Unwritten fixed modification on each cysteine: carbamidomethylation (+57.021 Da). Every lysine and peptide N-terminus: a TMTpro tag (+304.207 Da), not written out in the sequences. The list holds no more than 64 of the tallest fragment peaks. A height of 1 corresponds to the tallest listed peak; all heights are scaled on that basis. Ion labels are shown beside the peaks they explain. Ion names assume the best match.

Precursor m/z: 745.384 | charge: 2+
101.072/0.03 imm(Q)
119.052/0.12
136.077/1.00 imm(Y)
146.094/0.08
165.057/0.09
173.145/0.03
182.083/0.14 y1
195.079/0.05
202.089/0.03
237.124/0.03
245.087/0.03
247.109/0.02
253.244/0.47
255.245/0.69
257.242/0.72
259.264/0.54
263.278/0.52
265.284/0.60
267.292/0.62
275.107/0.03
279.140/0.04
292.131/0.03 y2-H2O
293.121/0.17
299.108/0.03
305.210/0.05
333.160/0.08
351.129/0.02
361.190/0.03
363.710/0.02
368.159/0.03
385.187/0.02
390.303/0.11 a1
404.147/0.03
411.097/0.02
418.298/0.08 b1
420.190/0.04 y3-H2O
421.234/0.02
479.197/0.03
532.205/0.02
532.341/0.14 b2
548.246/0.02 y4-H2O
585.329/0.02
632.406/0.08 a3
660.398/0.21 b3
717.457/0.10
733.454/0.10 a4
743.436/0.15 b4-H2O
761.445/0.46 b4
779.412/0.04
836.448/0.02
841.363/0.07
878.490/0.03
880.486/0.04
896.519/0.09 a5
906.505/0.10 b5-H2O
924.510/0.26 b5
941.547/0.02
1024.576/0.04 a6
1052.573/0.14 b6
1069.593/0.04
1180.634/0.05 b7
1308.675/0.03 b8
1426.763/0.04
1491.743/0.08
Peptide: INQTYQQQY
Reliability: near certain, 99%
Modified residues: only the fixed ones
Chemical formula: C60[13C]7H101N15[15N]2O21
Backbone bonds with an ion: 8 of 8
Precursor neutral mass: 1488.753 Da

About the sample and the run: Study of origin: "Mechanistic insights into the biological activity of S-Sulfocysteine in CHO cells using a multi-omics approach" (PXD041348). The sample material stems from Cricetulus griseus. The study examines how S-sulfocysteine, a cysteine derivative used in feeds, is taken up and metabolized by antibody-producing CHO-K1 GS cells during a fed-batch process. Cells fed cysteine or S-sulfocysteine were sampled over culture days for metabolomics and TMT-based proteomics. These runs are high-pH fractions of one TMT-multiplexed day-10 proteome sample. The sample: run type: fraction series; strain: CHO-K1 GS; material: cells; extract: tryptic peptides, high pH reversed-phase fraction; fraction: fraction 2. Digestion was done with trypsin. Acquired on timsTOF Pro.